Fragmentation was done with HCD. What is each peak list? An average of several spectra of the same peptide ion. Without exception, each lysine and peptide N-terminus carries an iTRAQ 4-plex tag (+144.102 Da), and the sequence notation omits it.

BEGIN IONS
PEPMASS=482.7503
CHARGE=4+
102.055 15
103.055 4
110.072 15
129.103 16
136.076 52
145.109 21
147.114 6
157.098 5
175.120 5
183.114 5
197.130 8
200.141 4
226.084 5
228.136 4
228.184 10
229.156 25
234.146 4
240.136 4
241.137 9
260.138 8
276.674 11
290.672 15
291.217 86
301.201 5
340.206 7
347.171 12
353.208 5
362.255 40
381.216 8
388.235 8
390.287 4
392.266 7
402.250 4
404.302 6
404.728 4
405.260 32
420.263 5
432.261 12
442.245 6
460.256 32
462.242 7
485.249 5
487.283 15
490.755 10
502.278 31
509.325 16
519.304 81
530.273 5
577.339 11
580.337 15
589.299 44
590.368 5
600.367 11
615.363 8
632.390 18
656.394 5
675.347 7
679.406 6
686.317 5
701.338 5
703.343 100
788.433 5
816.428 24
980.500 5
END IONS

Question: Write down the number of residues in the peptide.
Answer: It has 14 residues.

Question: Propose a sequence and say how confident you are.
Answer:
  AHQVVEDGYEFFAK (high, 99%)

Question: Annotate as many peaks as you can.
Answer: 291.217 y1 +K, 362.255 y2 +A, 509.325 y3 +F, 656.394 y4 +F, 353.208 b2 +AH, 241.137 b3^2 +Q, 580.337 b4 +V, 290.672 b4^2, 679.406 b5 +V, 340.206 b5^2, 404.728 b6^2 +E, 462.242 b7^2 +D, 980.500 b8 +G, 490.755 b8^2, 701.338 b11-H2O^2, 102.055 imm(E), 110.072 imm(H), 136.076 imm(Y), 145.109 cleaved tag

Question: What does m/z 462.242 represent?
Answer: That's b7^2 at m/z 462.242, in other words the first 7 residues (AHQVVED), charge 2+.

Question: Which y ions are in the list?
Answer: y1, y2, y3 and y4.

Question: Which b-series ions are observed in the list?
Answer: b2, b3, b4, b5, b6, b7 and b8.